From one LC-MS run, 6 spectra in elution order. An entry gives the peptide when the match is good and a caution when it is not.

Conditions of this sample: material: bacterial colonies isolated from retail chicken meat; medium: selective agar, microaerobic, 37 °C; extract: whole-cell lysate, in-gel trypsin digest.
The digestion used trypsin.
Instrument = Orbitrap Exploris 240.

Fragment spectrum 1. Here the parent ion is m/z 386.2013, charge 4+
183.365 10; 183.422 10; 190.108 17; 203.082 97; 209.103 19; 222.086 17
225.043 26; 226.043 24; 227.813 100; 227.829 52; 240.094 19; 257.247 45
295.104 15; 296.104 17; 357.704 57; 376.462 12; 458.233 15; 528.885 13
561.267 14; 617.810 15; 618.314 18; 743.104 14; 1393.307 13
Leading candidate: VAHIEYDPNRTAR
Est. probability: 90%
Order taken from the database: V1-H3, E5-D7, P8-R13
Peak assignments:
y6 2+	357.70
y9 2+	561.27
y10 2+	617.81
y10 2+ isotope	618.31

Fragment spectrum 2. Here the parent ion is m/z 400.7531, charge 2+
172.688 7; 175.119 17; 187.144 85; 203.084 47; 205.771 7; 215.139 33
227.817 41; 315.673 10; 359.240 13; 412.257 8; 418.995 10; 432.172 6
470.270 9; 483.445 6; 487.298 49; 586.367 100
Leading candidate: TLVQLAR
Est. probability: 80%
Other contenders: anything else, 20%
Peak assignments:
y1	175.12
y3	359.24
y4	487.30
y5	586.37
b2	215.14
y4-NH3	470.27
a2	187.14
internal VQLA	412.26

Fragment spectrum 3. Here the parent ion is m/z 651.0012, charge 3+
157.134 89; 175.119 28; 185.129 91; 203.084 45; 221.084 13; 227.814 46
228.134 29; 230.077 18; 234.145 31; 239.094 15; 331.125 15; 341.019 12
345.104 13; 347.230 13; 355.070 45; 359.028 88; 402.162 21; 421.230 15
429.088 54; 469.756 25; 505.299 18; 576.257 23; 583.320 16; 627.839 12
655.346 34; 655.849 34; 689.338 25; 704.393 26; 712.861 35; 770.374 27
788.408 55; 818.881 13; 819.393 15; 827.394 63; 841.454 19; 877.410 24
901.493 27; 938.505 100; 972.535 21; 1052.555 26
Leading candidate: unidentified

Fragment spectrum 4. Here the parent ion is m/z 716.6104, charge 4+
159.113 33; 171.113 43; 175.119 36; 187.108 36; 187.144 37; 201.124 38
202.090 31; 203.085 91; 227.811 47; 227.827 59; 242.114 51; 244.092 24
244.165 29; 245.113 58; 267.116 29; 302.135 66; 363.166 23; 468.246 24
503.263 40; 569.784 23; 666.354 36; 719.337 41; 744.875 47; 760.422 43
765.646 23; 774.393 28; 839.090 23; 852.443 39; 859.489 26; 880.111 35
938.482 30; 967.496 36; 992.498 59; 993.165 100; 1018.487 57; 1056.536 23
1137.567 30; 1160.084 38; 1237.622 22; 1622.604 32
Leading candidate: no reliable match

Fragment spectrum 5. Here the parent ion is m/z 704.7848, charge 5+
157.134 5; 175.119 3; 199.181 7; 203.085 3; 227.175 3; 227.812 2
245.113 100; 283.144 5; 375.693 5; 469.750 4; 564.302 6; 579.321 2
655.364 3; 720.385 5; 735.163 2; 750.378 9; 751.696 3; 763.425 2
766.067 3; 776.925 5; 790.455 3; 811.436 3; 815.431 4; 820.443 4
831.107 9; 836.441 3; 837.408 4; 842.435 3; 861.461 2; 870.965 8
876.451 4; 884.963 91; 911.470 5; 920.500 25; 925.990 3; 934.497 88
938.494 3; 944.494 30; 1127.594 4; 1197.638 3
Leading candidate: ALDGIDPAELGFKDALRGGVTSALIKPGSGNPIGGR
Est. probability: 35%
Other contenders: anything else, 65%
Peak assignments:
y1	175.12
y10	911.47
b18 2+	920.50
a2	157.13

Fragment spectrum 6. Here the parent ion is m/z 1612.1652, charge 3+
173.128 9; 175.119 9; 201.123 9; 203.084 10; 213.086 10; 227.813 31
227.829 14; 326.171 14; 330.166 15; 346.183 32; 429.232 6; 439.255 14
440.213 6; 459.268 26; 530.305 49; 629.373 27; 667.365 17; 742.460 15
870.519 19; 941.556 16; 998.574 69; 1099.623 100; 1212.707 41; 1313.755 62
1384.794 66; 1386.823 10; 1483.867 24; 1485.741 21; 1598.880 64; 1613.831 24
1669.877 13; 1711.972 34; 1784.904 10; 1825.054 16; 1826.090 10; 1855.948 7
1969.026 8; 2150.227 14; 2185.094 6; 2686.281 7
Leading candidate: unidentified